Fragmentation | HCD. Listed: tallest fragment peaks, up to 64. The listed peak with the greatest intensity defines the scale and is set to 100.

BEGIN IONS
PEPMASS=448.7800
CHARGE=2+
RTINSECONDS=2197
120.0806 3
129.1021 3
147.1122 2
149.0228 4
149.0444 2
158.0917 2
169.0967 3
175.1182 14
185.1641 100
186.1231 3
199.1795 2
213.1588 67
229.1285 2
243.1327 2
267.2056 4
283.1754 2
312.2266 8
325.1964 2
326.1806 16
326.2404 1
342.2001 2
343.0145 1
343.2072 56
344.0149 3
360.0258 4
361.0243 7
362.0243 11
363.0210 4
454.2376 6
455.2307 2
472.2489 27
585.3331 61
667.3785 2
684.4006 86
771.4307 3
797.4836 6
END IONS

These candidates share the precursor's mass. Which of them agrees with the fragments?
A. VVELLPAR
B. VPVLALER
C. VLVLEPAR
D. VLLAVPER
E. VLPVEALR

C = VLVLEPAR.

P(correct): 99%
Peak annotations: 158.09 y1-NH3+ | 169.10 internal PA | 175.12 y1+ | 185.16 a2+ | 213.16 b2+ | 229.13 y2-NH3+ | 243.13 internal LE | 312.23 b3+ | 325.20 y3-H2O+ | 326.18 y3-NH3+ | 326.24 internal LVL | 342.20 internal VLE | 343.21 y3+ | 454.24 y4-H2O+ | 472.25 y4+ | 585.33 y5+ | 667.38 y6-NH3+ | 684.40 y6+ | 797.48 y7+